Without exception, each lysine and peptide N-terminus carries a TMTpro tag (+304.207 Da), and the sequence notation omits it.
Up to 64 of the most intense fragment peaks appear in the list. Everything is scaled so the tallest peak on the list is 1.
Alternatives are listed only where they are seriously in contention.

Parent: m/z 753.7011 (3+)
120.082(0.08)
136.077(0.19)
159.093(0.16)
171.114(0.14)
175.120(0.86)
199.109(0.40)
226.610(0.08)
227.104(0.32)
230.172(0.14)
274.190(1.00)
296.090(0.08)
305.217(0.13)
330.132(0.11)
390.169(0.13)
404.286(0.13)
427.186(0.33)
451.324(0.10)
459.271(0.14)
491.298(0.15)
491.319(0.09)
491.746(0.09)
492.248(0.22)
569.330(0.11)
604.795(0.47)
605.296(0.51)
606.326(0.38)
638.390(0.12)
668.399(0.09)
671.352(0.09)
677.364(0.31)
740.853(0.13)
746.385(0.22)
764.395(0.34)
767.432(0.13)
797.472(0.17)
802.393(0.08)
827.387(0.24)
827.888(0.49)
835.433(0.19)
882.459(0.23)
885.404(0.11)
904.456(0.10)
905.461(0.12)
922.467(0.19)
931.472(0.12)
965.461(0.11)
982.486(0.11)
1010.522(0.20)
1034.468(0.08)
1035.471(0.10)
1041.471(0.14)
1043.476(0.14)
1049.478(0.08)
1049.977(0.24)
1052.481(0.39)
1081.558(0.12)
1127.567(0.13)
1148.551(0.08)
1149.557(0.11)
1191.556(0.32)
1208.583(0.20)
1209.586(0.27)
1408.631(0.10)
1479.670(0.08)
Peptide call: WDASASEPEYMEEVRR - 99%
Elemental formula: C91[13C]7H148N24[15N]2O33S | Calculated monoisotopic mass: 2258.0598 Da | Explained intensity: 45% | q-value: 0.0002 | Protein: Mitofusin-2 (Mfn2, Q80U63) | Location: 260-275 | Protein's organism: Mus musculus | Precursor neutral mass: 2258.081 Da
Peaks accounted for:
120.082(0.08) [?]
136.077(0.19) [immonium Y]
159.093(0.16) [immonium W]
171.114(0.14) [?]
175.120(0.86) [y1]
199.109(0.40) [?]
226.610(0.08) [?]
227.104(0.32) [?]
230.172(0.14) [?]
274.190(1.00) [?]
296.090(0.08) [?]
305.217(0.13) [cleaved tag]
330.132(0.11) [?]
390.169(0.13) [internal PEY]
404.286(0.13) [?]
427.186(0.33) [?]
451.324(0.10) [?]
459.271(0.14) [?]
491.298(0.15) [b1]
491.319(0.09) [?]
491.746(0.09) [y7^2]
492.248(0.22) [?]
569.330(0.11) [?]
604.795(0.47) [y9^2]
605.296(0.51) [y9^2 isotope]
606.326(0.38) [b2]
638.390(0.12) [?]
668.399(0.09) [?]
671.352(0.09) [y5-NH3]
677.364(0.31) [b3]
740.853(0.13) [?]
746.385(0.22) [b4-H2O]
764.395(0.34) [b4]
767.432(0.13) [?]
797.472(0.17) [?]
802.393(0.08) [y6-NH3]
827.387(0.24) [y14^2]
827.888(0.49) [?]
835.433(0.19) [b5]
882.459(0.23) [?]
885.404(0.11) [?]
904.456(0.10) [b6-H2O]
905.461(0.12) [?]
922.467(0.19) [b6]
931.472(0.12) [?]
965.461(0.11) [y7-NH3]
982.486(0.11) [y7]
1010.522(0.20) [?]
1034.468(0.08) [b15-NH3^2]
1035.471(0.10) [?]
1041.471(0.14) [?]
1043.476(0.14) [?]
1049.478(0.08) [?]
1049.977(0.24) [?]
1052.481(0.39) [?]
1081.558(0.12) [?]
1127.567(0.13) [?]
1148.551(0.08) [?]
1149.557(0.11) [?]
1191.556(0.32) [y9-NH3]
1208.583(0.20) [y9]
1209.586(0.27) [y9 isotope]
1408.631(0.10) [?]
1479.670(0.08) [?]

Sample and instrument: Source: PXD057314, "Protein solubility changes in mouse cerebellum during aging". The sample derives from Mus musculus. Conditions of this sample: run type: fraction series; material: cerebellum; fraction: 42. Protease for the digest: trypsin. The peptide ions were fragmented by HCD; the mass spectrometer was Orbitrap Exploris 480.